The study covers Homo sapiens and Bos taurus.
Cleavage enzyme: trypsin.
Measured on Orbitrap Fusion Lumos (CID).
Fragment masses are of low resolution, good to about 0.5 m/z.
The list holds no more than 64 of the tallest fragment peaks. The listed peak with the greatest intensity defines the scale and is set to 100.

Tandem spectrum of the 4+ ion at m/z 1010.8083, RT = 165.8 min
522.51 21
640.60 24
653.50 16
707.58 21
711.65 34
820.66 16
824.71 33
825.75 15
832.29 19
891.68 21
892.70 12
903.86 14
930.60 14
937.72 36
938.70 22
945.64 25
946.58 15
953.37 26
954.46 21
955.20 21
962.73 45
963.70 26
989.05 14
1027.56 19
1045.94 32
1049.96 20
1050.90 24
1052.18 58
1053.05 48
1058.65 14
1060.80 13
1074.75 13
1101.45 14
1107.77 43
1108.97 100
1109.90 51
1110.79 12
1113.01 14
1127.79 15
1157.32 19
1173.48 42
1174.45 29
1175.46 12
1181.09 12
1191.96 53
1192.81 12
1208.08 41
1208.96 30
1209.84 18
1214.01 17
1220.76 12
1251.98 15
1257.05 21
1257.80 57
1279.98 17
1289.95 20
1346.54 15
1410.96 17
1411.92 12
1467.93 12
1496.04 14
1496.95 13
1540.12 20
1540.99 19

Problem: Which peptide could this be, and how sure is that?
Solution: (tmt)-SGVAYIAAPSGSAADK(tmt)VVIEAC(cam)DELGIILAHTNLR (strong)

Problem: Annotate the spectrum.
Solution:
1108.97	b19 2+
1052.18	b18 2+
962.73	b8
1107.77	y10
1173.48	b20 2+
937.72	y8
711.65	y6
824.71	y7
963.70	b8 isotope
953.37	b16 2+
1050.90	y9
640.60	y5
938.70	y8 isotope
707.58	b5
891.68	b7
1540.12	y27 2+
832.29	y20 3+
1279.98	b22-H2O 2+
1214.01	b32 3+
820.66	b6
825.75	y7 isotope
1346.54	b23 2+
1496.04	b26 2+
892.70	b7 isotope
1220.76	y11

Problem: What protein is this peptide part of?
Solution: Bifunctional purine biosynthesis protein ATIC (ATIC, P31939, Homo sapiens), residues 554 to 588 (not unique: other genes encoding it, 1).

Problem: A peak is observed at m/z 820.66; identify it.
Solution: At m/z 820.66: b6, corresponding to the first 6 residues (SGVAYI), charge 1+.